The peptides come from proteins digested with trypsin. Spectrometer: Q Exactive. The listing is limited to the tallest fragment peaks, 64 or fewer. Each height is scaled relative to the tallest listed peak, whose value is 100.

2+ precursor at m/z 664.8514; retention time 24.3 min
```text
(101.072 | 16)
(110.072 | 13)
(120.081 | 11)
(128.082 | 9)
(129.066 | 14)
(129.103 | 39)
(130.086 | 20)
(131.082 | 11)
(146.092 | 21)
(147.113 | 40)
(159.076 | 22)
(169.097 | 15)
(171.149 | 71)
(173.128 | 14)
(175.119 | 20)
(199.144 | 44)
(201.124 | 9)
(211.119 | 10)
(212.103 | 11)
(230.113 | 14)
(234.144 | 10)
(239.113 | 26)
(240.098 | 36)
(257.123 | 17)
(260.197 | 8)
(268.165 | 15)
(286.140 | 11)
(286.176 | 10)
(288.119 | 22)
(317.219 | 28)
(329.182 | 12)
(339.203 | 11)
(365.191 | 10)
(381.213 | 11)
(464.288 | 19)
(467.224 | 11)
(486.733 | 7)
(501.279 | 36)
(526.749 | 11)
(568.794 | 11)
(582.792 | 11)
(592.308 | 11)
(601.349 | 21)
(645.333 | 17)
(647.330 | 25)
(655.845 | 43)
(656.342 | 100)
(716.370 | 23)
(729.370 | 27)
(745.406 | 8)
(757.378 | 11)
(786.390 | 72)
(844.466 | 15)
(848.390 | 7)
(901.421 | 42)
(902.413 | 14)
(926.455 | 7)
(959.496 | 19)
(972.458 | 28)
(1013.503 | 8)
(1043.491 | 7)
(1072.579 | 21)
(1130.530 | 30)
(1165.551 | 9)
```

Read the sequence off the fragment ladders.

The precursor sits at m/z 664.8514 with charge 2+, so the neutral mass is 1327.688 Da.

Here is the y series, read from the C-terminus and starting from water plus a proton (19.018):
y1 147.113: +128.095 = K
y2 260.197: +113.084 = L/I
y3 317.219: +57.022 = G
y4 464.288: +147.069 = F
y5 601.349: +137.061 = H
y6 716.370: +115.021 = D
y7 844.466: +128.096 = K
y8 959.496: +115.030 = D
y9 1072.579: +113.083 = L/I
Taking the last y ion from MH+ leaves 256.12 = maybe Q + Q

Combined: (256.12 Da)LDKDHFGLK. These steps give only the mass of each gap. L stands for leucine or isoleucine, which have the same mass.

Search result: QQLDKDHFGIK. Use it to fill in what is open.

QQ weighs 256.117, for the gap of 256.12.
The whole peptide comes to 1327.688 Da, against 1327.688 measured.

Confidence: near certain, 99%
Peak annotations: 147.113 is y1, 260.197 is y2, 317.219 is y3, 464.288 is y4, 601.349 is y5, 716.370 is y6, 844.466 is y7, 959.496 is y8, 1072.579 is y9, 257.123 is b2, 129.103 is y1-H2O, 130.086 is y1-NH3, 592.308 is y10-NH3^2, 239.113 is b2-H2O, 240.098 is b2-NH3, 467.224 is b4-H2O, 848.390 is b7-NH3, 526.749 is b9-NH3^2, 1165.551 is b10-NH3, 582.792 is b10-H2O^2, 101.072 is a1, 655.845 is p-H2O^2, 656.342 is p-NH3^2, 110.072 is immonium H, 120.081 is immonium F